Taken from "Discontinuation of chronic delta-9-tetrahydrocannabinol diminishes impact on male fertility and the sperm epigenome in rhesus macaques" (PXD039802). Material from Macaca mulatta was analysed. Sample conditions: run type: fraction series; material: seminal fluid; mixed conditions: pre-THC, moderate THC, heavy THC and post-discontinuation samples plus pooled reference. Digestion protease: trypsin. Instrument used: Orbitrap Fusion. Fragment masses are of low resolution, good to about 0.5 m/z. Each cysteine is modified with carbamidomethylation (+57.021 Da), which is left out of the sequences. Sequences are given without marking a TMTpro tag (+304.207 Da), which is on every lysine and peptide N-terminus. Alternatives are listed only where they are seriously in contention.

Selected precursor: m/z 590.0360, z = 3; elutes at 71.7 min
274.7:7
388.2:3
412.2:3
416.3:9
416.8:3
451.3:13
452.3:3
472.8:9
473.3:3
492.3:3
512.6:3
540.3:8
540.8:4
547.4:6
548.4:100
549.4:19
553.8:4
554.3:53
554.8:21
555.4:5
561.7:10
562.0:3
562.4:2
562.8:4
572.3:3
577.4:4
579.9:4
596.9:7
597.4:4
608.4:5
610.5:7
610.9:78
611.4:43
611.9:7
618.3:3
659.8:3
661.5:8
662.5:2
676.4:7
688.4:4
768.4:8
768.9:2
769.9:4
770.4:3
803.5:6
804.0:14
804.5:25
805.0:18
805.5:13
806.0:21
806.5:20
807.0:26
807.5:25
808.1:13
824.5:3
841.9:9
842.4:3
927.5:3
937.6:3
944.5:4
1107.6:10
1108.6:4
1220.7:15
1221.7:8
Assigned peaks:
ion	m/z
y(2)	548.4
b(7)(2+)	610.9
b(6)(2+)	554.3
y(4)-NH3	807.5
y(2) isotope	549.4
b(7)	1220.7
y(1)	451.3
b(6)	1107.6
b(4)(2+)	416.3
b(5)(2+)	472.8
b(7) isotope	1221.7
y(3)	661.5
y(2)(2+)	274.7
b(5)	944.5
b(6) isotope	1108.6
y(5)	937.6
y(4)	824.5
y(1) isotope	452.3
y(3) isotope	662.5
Sequences that fit:
1. RQLELYLPK [very strong, 99%]
Modified residues: only the fixed ones; Monoisotopic mass: 1767.0904 Da; Matched intensity: 50%; Backbone bonds with an ion: 5 of 8; Measured neutral mass: 1767.086 Da